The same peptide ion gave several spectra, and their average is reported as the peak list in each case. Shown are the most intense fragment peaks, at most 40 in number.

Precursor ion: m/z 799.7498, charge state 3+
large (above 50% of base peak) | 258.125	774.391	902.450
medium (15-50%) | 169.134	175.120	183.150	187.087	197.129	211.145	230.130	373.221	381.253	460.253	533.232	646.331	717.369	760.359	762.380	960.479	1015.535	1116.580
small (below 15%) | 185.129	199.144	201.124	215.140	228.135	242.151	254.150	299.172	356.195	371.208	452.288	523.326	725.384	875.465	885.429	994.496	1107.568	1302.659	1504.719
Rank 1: AWLPVLAAASDWTLQGAWSPTR, probability 99%
Modified residues: none
Theoretical neutral mass: 2396.2277 Da
Organism: Escherichia coli
Order taken from the database: A1-W2, P4-A9, S10-D11, P20-T21
Marked peaks:
m/z 169.134: int PV-CO
m/z 175.120: y1+
m/z 183.150: int LP-CO
m/z 185.129: int LA
m/z 197.129: int PV
m/z 211.145: int LP
m/z 215.140: int TL
m/z 230.130: a2+
m/z 242.151: int LQ
m/z 258.125: b2+
m/z 299.172: int LQG
m/z 356.195: y3-NH3+
m/z 371.208: b3+
m/z 373.221: y3+
m/z 381.253: int PVLA
m/z 452.288: int PVLAA
m/z 460.253: y4+
m/z 523.326: int PVLAAA
m/z 646.331: y5+
m/z 717.369: y6+
m/z 774.391: y7+
m/z 885.429: y8-NH3+
m/z 902.450: y8+
m/z 1015.535: y9+
m/z 1116.580: y10+
m/z 1302.659: y11+
m/z 1504.719: y13+

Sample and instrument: Taxon: Escherichia coli. Peptides were fragmented with HCD.